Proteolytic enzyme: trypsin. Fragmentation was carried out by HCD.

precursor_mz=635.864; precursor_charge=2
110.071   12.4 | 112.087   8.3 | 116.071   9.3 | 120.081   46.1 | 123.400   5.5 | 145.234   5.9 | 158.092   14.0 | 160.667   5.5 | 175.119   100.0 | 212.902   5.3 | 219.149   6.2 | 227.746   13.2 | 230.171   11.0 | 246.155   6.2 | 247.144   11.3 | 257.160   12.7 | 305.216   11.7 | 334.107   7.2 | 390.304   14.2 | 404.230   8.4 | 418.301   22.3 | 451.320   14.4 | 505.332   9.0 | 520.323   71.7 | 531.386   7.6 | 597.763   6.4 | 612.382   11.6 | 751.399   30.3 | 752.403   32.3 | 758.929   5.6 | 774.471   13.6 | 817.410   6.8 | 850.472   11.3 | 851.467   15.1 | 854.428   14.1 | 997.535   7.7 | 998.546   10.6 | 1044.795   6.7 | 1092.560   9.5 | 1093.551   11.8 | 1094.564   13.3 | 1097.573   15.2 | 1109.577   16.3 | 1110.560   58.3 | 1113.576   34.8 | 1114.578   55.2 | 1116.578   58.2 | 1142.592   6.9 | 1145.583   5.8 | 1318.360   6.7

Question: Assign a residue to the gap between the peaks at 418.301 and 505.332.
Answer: The spacing of 87.031 matches serine (S), whose residue mass is 87.032.

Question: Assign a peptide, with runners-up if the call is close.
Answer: [+304.2071]-ISMDVFVR
Probability correct: 0.99
Competing matches: none in contention

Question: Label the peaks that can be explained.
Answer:
m/z 112.09: Imm-R-NH3
m/z 120.08: Imm-F
m/z 158.09: y1-NH3
m/z 175.12: y1
m/z 257.16: y2-NH3
m/z 305.22: whole tag
m/z 334.11: internal SMD
m/z 390.30: a1
m/z 404.23: y3-NH3
m/z 418.30: b1
m/z 505.33: b2
m/z 520.32: y4
m/z 751.40: b4
m/z 850.47: b5
m/z 997.54: b6

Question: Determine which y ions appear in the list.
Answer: y1 and y4.